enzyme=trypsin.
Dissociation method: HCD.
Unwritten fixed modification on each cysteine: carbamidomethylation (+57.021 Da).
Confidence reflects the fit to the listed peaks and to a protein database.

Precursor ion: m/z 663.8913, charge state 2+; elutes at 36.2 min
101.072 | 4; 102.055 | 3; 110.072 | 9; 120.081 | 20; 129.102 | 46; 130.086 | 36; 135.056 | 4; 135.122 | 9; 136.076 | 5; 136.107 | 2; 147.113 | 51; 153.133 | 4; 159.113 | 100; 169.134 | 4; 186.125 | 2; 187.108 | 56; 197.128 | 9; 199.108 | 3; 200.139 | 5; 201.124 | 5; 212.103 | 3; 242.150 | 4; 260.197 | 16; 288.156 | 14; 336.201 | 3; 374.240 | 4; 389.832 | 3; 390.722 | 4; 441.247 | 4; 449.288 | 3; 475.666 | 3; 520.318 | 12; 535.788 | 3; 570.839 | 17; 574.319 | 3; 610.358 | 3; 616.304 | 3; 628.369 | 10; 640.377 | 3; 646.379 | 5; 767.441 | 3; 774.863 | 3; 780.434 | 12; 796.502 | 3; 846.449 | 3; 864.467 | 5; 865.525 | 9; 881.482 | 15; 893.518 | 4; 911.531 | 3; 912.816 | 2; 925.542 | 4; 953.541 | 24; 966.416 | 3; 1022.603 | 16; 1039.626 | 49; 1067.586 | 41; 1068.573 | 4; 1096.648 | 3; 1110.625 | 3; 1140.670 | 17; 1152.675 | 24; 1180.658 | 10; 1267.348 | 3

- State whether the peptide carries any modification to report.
  No modifications to list.

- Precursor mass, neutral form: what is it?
  Neutral mass: 1325.768 Da; formula: (m/z − 1.00728) × 2.

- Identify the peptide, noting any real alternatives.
  SVTPVRIAENLK
Confidence in the match: 0.99
Alternative assignments: none

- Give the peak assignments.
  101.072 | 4 n/a; 102.055 | 3 E immonium; 110.072 | 9 n/a; 120.081 | 20 n/a; 129.102 | 46 y1-H2O; 130.086 | 36 y1-NH3; 135.056 | 4 n/a; 135.122 | 9 n/a; 136.076 | 5 n/a; 136.107 | 2 n/a; 147.113 | 51 y1; 153.133 | 4 n/a; 159.113 | 100 a2; 169.134 | 4 int(PV-CO); 186.125 | 2 n/a; 187.108 | 56 b2; 197.128 | 9 int(PV); 199.108 | 3 int(TP); 200.139 | 5 n/a; 201.124 | 5 int(VT); 212.103 | 3 n/a; 242.150 | 4 n/a; 260.197 | 16 y2; 288.156 | 14 b3; 336.201 | 3 n/a; 374.240 | 4 y3; 389.832 | 3 n/a; 390.722 | 4 n/a; 441.247 | 4 n/a; 449.288 | 3 n/a; 475.666 | 3 n/a; 520.318 | 12 y9^2; 535.788 | 3 n/a; 570.839 | 17 y10^2; 574.319 | 3 y5; 610.358 | 3 n/a; 616.304 | 3 n/a; 628.369 | 10 n/a; 640.377 | 3 b6; 646.379 | 5 n/a; 767.441 | 3 n/a; 774.863 | 3 n/a; 780.434 | 12 n/a; 796.502 | 3 n/a; 846.449 | 3 n/a; 864.467 | 5 n/a; 865.525 | 9 n/a; 881.482 | 15 n/a; 893.518 | 4 n/a; 911.531 | 3 n/a; 912.816 | 2 n/a; 925.542 | 4 y8-NH3; 953.541 | 24 b9; 966.416 | 3 n/a; 1022.603 | 16 y9-NH3; 1039.626 | 49 y9; 1067.586 | 41 b10; 1068.573 | 4 n/a; 1096.648 | 3 n/a; 1110.625 | 3 n/a; 1140.670 | 17 y10; 1152.675 | 24 a11; 1180.658 | 10 b11; 1267.348 | 3 n/a

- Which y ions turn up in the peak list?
  y1, y2, y3, y5, y9 and y10.